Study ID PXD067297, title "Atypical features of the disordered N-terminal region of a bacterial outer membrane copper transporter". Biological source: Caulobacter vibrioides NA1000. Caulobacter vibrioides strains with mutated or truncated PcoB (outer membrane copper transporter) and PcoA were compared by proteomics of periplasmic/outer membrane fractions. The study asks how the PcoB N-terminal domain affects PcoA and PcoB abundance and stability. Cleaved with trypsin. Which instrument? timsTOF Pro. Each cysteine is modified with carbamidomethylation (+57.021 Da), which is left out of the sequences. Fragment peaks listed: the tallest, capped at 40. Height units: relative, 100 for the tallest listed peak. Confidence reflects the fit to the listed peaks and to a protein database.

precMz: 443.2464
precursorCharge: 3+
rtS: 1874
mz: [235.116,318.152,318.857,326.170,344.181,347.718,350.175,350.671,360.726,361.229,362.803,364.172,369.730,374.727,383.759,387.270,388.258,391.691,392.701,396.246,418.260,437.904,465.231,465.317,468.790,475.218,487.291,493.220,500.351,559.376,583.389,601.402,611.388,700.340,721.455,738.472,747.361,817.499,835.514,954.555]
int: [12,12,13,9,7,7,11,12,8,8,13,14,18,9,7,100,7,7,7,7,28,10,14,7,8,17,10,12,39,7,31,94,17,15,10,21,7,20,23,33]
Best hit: (pyro)-QLMHPHTLIVR [0.99]
Modifications: cyclisation to pyroglutamate on the N-terminus | Molecular formula: C60H98N18O14S | Calculated monoisotopic mass: 1326.7231 Da | Share of listed intensity explained: 64% | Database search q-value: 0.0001 | Protein: Transcriptional regulator xylR (xylR, A0A0H3CCI6) | Residues: 333-343 | Observed mass: 1326.717 Da
Fragment ions: 387.27: y(3); 601.40: y(5); 500.35: y(4); 954.56: y(8)-H2O; 583.39: y(5)-H2O; 418.26: y(7)^2; 835.51: y(7); 738.47: y(6); 817.50: y(7)-H2O; 369.73: y(6)^2; 475.22: b(4)-H2O; 364.17: b(6)^2; 493.22: b(4); 360.73: y(6)-H2O^2